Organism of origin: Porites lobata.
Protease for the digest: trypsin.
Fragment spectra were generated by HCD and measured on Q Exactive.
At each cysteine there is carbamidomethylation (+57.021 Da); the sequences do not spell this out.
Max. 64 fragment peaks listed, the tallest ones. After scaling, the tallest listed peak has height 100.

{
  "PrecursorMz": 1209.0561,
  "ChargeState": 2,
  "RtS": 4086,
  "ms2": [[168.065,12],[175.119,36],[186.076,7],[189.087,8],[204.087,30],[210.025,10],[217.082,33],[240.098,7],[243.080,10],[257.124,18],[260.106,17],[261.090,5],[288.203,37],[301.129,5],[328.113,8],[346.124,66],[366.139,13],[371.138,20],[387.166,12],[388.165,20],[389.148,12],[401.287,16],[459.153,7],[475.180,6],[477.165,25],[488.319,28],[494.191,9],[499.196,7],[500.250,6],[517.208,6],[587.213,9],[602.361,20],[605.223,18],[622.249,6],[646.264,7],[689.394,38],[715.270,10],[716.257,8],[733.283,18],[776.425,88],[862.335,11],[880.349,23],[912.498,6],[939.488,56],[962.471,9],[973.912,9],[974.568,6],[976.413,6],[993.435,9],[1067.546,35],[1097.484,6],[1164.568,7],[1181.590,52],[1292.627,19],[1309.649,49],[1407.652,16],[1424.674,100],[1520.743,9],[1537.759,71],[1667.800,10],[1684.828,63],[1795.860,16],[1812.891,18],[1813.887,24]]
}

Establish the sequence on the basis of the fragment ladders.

The 2+ precursor at m/z 1209.0561 corresponds to a neutral mass of 2416.098 Da.

Reading from the C-terminal end, the y series starts at water plus a proton (19.018):
y1 175.119: +156.101 = R
y2 288.203: +113.084 = L/I
y3 401.287: +113.084 = L/I
y4 488.319: +87.032 = S
y5 602.361: +114.042 = N
y6 689.394: +87.033 = S
y7 776.425: +87.031 = S
y8 939.488: +163.063 = Y
y9 1067.546: +128.058 = Q
y10 1181.590: +114.044 = N
y11 1309.649: +128.059 = Q
y12 1424.674: +115.025 = D
y13 1537.759: +113.085 = L/I
y14 1684.828: +147.069 = F
y15 1812.891: +128.063 = Q
Spacing between the final y ion and MH+: 604.21 = a gap that this step does not resolve

Reading from the N-terminal end, the b series starts at a proton (1.007):
b2 217.082: +216.075 = a gap consistent with D + T, or E + S
b3 346.124: +129.042 = E
b4 477.165: +131.041 = M
b5 605.223: +128.058 = Q
b6 733.283: +128.060 = Q
b7 880.349: +147.066 = F
b8 993.435: +113.086 = L/I

So far the sequence reads (216.075 Da)EMQQFLDQNQYSSNSLLR, with masses in place of the unread parts. Read L as L or I.

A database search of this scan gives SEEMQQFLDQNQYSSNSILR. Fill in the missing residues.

216.075 = SE (calculated 216.075)
Calculated mass 2416.097 Da; observed 2416.098 Da.

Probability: 99%
Ions assigned: 175.119: y1, 288.203: y2, 401.287: y3, 488.319: y4, 602.361: y5, 689.394: y6, 776.425: y7, 939.488: y8, 1067.546: y9, 1181.590: y10, 1309.649: y11, 1424.674: y12, 1537.759: y13, 1684.828: y14, 1812.891: y15, 217.082: b2, 346.124: b3, 477.165: b4, 605.223: b5, 733.283: b6, 880.349: b7, 993.435: b8, 1164.568: y10-NH3, 1292.627: y11-NH3, 1407.652: y12-NH3, 1520.743: y13-NH3, 1667.800: y14-NH3, 1795.860: y15-NH3, 962.471: y16-NH3++, 328.113: b3-H2O, 459.153: b4-H2O, 587.213: b5-H2O, 715.270: b6-H2O, 716.257: b6-NH3, 862.335: b7-H2O, 976.413: b8-NH3, 189.087: a2, 243.080: int EM-H2O, 257.124: int QQ, 260.106: int MQ, 261.090: int EM, 371.138: int EMQ-H2O, 388.165: int MQQ, 389.148: int EMQ, 517.208: int EMQQ, 1813.887: y15 isotope